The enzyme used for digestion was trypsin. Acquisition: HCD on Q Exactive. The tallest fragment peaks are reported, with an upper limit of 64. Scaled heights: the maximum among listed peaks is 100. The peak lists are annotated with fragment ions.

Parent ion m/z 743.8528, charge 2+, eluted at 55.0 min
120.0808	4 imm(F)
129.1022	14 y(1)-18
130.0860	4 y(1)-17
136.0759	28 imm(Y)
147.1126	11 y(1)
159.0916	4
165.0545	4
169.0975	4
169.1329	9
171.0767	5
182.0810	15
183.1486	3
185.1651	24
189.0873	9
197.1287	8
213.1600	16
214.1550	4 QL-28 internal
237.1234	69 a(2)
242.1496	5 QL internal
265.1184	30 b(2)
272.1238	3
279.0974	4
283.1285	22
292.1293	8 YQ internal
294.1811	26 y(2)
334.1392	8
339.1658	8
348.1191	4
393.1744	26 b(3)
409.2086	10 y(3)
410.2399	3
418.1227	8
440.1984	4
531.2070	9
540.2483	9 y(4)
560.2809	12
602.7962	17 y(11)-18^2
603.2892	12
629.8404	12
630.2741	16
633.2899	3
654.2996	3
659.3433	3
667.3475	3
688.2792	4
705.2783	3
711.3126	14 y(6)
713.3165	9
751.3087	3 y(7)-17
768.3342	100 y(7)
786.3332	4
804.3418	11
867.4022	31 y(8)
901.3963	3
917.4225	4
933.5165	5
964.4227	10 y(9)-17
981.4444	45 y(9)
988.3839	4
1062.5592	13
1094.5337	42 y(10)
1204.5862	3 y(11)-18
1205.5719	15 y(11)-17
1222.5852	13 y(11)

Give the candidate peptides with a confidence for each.
TYQLNVGGNMDFK
Confidence: very strong, 99%